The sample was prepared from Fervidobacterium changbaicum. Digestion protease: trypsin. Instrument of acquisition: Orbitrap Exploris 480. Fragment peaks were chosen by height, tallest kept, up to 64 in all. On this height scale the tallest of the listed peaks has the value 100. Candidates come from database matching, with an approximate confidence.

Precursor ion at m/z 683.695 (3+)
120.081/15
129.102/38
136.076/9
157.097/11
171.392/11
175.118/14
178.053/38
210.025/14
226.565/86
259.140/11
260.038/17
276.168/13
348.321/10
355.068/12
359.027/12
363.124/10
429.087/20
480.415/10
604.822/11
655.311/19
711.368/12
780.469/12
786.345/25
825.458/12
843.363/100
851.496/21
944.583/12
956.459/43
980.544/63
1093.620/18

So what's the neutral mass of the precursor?
It comes to 2048.063 Da, via (m/z − 1.00728) × 3.

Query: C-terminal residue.
Arginine [R].

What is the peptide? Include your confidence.
#1 GVIKPGVEAEIIGMSYETR (0.99)

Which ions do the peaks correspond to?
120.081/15 [?]
129.102/38 [a(2)+]
136.076/9 [imm(Y)]
157.097/11 [b(2)+]
171.392/11 [?]
175.118/14 [y(1)+]
178.053/38 [?]
210.025/14 [?]
226.565/86 [?]
259.140/11 [y(2)-NH3+]
260.038/17 [?]
276.168/13 [y(2)+]
348.321/10 [?]
355.068/12 [?]
359.027/12 [?]
363.124/10 [?]
429.087/20 [?]
480.415/10 [?]
604.822/11 [?]
655.311/19 [y(5)+]
711.368/12 [?]
780.469/12 [b(8)+]
786.345/25 [y(6)+]
825.458/12 [?]
843.363/100 [y(7)+]
851.496/21 [b(9)+]
944.583/12 [?]
956.459/43 [y(8)+]
980.544/63 [b(10)+]
1093.620/18 [b(11)+]